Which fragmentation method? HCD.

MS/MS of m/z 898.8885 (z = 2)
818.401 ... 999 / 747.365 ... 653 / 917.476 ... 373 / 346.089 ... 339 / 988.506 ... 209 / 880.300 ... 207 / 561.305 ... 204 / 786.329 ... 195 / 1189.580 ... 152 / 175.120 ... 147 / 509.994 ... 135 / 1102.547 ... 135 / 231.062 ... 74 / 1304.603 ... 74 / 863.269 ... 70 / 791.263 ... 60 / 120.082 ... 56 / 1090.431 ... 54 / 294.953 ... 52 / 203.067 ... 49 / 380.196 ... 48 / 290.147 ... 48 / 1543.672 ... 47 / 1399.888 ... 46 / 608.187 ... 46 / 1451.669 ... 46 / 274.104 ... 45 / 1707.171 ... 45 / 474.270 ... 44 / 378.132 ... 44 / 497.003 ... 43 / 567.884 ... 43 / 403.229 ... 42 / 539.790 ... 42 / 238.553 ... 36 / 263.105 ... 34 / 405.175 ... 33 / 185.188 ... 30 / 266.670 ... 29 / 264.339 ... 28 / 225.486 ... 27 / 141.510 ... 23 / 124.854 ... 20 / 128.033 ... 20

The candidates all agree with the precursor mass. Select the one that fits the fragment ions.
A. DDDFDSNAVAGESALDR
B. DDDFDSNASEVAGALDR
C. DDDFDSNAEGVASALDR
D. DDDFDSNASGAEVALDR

DDDFDSNAVAGESALDR, labeled A.

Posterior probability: 99%
Fragment ions:
y1 175.120
y2 290.147
y3 403.229
y4 474.270
y5 561.305
y7 747.365
y8 818.401
y9 917.476
y10 988.506
y11 1102.547
y12 1189.580
y13 1304.603
y14 1451.669
b2 231.062
b3 346.089
b5 608.187
b8 880.300
b7-H2O 791.263
b8-NH3 863.269
a2 203.067
int DF 263.105
int GES 274.104
int DDF 378.132
imm. F 120.082